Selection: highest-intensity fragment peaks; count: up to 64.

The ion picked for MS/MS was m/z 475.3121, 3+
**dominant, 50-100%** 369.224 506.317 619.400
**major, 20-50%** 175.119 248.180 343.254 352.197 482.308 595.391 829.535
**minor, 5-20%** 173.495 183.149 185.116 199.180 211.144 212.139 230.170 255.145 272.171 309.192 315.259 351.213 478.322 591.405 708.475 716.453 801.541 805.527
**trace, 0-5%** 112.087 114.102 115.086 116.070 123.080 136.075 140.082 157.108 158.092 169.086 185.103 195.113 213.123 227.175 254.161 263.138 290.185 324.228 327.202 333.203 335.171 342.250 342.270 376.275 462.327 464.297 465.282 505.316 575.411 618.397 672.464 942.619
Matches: {"[TMT6plex]-IYLPLLLPPR": "99%"}
Modified residues: a TMT 6/10/11-plex tag on the N-terminus
Calculated monoisotopic mass: 1422.9165 Da
Precursor error: -1.5 ppm
Matched intensity: 86%
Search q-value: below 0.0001
Observed mass: 1422.914 Da
Order not shown by the fragments: none
Fragment ions: 619.400 b3 | 506.317 b2 | 369.224 y3 | 343.254 b1 | 175.119 y1 | 595.391 y5 | 482.308 y4 | 352.197 y3-NH3 | 829.535 b5 | 230.170 tag ion | 315.259 a1 | 272.171 y2 | 183.149 int. LP-CO | 255.145 y2-NH3 | 591.405 a3 | 211.144 int. LP | 478.322 a2 | 716.453 b4 | 708.475 y6 | 351.213 y3-H2O | 801.541 a5 | 185.116 y3(2+) | 199.180 int. LL-CO | 805.527 y7 | 136.075 imm(Y) | 227.175 int. LL | 158.092 y1-NH3 | 324.228 int. LPL | 195.113 int. PP | 254.161 y2-H2O | 157.108 y1-H2O | 112.087 imm(R-NH3) | 465.282 y4-NH3 | 942.619 b6 | 464.297 y4-H2O

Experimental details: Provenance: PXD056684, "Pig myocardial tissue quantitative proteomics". The sample was prepared from Sus scrofa domesticus. Sample details: strain: Large White; material: myocardial tissue. The digest was prepared with trypsin. Fragmentation by HCD; spectra measured on Orbitrap Fusion.